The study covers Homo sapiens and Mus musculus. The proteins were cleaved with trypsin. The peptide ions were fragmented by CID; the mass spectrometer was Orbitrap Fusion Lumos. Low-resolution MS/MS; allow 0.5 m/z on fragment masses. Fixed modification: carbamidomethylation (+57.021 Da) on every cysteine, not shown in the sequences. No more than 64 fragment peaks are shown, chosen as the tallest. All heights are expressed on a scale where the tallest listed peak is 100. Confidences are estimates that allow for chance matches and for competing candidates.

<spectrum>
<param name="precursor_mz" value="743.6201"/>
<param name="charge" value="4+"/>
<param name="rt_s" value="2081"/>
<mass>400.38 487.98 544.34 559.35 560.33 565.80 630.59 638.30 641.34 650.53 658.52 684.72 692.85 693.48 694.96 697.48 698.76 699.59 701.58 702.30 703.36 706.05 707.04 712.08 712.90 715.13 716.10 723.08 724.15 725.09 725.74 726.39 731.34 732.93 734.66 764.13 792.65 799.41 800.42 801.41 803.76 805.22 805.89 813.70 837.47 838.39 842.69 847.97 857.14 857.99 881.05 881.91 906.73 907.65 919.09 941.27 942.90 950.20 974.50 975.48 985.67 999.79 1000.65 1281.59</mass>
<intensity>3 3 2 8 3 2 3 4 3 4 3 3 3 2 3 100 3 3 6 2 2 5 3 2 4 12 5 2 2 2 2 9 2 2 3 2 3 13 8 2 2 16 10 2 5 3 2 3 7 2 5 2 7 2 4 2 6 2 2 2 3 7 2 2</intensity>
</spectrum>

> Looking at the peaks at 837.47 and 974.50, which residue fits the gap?
The gap amounts to 137.03; the matching residue is histidine (H) at residue mass 137.06.

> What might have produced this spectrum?
ADPSTRIETGVRQGDEVSVHYDPMIAK - near certain

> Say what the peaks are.
559.35: y5; 837.47: y7; 974.50: y8; 857.14: b16 2+; 950.20: b18 2+; 805.22: b22 3+; 697.48: b13-H2O 2+; 799.41: b22-H2O 3+ or b22-NH3 3+; 560.33: y5 M+1; 838.39: y7 M+1

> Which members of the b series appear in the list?
b16, b18 and b22.

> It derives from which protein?
Methylcrotonoyl-CoA carboxylase subunit alpha, mitochondrial (MCCC1, Q96RQ3, Homo sapiens), residues 410 to 436.

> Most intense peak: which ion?
The peak at m/z 697.48 is assigned to b13-H2O 2+, which represents the first 13 residues (ADPSTRIETGVRQ), charge 2+ after loss of water.

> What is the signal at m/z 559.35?
Assignment for m/z 559.35: y5, i.e. the last 5 residues (PMIAK), charge 1+.